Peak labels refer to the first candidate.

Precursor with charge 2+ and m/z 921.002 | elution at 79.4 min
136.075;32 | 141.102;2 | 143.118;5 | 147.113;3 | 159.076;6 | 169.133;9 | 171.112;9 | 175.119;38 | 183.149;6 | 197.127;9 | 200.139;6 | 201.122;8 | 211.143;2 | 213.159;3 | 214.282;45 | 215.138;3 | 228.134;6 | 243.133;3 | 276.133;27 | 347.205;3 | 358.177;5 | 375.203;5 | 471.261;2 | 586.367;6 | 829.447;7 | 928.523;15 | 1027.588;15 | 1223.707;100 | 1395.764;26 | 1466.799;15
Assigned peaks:
| m/z | ion |
|---|---|
| 175.12 | y1 |
| 586.37 | y5 |
| 829.45 | y7 |
| 928.52 | y8 |
| 1027.59 | y9 |
| 1223.71 | y11 |
| 1395.76 | y13 |
| 1466.80 | y14 |
| 276.13 | b3 |
| 375.20 | b4 |
| 347.21 | a4 |
| 143.12 | int(VA-CO) |
| 169.13 | int(PV-CO) |
| 171.11 | int(VA) |
| 197.13 | int(PV) |
| 200.14 | int(VQ-CO) |
| 213.16 | int(LV) |
| 228.13 | int(VQ) |
Candidate peptides:
#1 AGFVAGDPVVVQDLVQAR - 99%
Mods: none | Theoretical neutral mass: 1839.9843 Da | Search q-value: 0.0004 | Neutral mass: 1839.989 Da

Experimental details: Sample details: organism: Homo sapiens (ancient); material: dental calculus; extract: demineralized, SP3 protein extraction. The proteins were cleaved with trypsin. For these measurements the instrument was Q Exactive.